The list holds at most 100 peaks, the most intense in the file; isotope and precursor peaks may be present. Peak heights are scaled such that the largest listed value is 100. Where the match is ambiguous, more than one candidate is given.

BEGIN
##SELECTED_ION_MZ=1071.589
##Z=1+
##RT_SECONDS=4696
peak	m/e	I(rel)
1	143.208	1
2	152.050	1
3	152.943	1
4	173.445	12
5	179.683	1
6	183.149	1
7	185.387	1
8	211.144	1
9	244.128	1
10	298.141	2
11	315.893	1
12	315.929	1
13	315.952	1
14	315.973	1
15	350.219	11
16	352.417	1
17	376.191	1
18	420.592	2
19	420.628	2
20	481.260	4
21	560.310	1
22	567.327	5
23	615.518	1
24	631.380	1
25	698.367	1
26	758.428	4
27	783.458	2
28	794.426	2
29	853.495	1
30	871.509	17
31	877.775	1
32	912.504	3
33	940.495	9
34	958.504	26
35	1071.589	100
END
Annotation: 871.51 (y7), 298.14 (b3), 567.33 (b5), 698.37 (b6), 940.50 (b8), 853.50 (y7-H2O), 794.43 (b7-NH3), 912.50 (a8), 1071.59 (p)
Top candidate: AEPIRMLEI (0.99)
Chemical formula: C47H82N12O14S
Cleavages seen: 5 of 8
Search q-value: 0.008
Protein match: Meiotic recombination protein REC8 homolog (REC8, O95072)
Location: 199-207
Observed mass: 1070.582 Da
Residues the ladder does not order: A1-E2, I4-R5, L7-E8

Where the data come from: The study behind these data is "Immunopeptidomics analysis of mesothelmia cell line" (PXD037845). organism=Homo sapiens. Enzyme field: none; sample not digested. These spectra were measured on Orbitrap Fusion.